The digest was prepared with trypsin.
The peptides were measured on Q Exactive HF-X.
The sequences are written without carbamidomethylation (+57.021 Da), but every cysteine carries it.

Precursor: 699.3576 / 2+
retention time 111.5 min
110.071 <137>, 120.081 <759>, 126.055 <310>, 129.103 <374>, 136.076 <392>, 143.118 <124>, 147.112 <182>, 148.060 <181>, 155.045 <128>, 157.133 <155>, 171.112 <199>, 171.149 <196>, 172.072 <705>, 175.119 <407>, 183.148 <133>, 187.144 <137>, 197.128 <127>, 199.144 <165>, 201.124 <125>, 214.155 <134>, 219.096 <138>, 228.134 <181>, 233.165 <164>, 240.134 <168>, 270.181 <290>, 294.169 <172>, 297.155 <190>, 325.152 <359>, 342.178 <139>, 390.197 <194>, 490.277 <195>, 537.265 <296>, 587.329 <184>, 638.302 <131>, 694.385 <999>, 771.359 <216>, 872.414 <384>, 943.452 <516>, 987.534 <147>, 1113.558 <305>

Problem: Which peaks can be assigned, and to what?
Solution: F immonium (120.08) | y1-H2O (129.10) | int LG-CO (143.12) | y1 (147.11) | b2-NH3 (155.05) | int LG (171.11) | b2 (172.07) | int NL (228.13) | b4-NH3 (325.15) | b4 (342.18) | y3 (390.20) | y4 (537.27) | y6 (771.36) | y7 (872.41) | y8 (943.45) | y10 (1113.56)

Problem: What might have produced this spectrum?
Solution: GNLGLATSFFNEK [99%]

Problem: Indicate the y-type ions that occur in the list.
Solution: y1, y3, y4, y6, y7, y8 and y10.